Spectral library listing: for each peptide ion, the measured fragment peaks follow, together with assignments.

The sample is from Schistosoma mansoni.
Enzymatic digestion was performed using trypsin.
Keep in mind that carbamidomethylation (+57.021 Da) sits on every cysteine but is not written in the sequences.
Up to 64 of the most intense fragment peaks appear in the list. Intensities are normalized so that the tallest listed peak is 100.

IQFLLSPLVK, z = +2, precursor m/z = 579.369
80.301 -- 3
84.045 -- 3 "Imm-Q-NH3"
84.082 -- 4 "Imm-K-NH3"
86.097 -- 100 "Imm-L/I"
101.071 -- 2 "Imm-Q"
110.072 -- 2
120.081 -- 8 "Imm-F"
130.087 -- 3 "y1-NH3+"
131.118 -- 24
136.076 -- 2
147.113 -- 5 "y1+"
183.149 -- 3 "internal PL-CO"
201.123 -- 1 "internal LS"
208.097 -- 5
211.144 -- 7 "internal PL"
214.155 -- 1 "a2+"
225.123 -- 11 "b2-NH3+"
230.130 -- 1
231.113 -- 2
233.165 -- 4 "internal FL-CO"
242.150 -- 28 "b2+"
246.181 -- 7 "y2+"
248.140 -- 2 "internal QF-CO"
257.196 -- 6
261.160 -- 4 "internal FL"
276.135 -- 1 "internal QF"
280.166 -- 2 "internal LSP-H2O"
298.176 -- 6 "internal LSP"
310.212 -- 6 "internal PLV"
359.265 -- 1 "y3+"
372.192 -- 2 "b3-NH3+"
374.244 -- 1 "internal FLL"
389.218 -- 8 "b3+"
391.910 -- 3
397.244 -- 5 "internal SPLV"
411.261 -- 3 "internal LLSP"
443.267 -- 1
455.335 -- 2
456.318 -- 37 "y4+"
457.283 -- 1
461.277 -- 1 "internal FLLS"
510.330 -- 3
525.342 -- 2 "y5-H2O+"
543.350 -- 19 "y5+"
558.329 -- 1
570.368 -- 1 "p-H2O++"
638.425 -- 1 "y6-H2O+"
656.434 -- 17 "y6+"
671.414 -- 3
769.517 -- 15 "y7+"
771.480 -- 1
814.462 -- 5
898.571 -- 1 "y8-H2O+"
916.589 -- 46 "y8+"
1027.614 -- 3 "y9-NH3+"
Chance of being right: 99%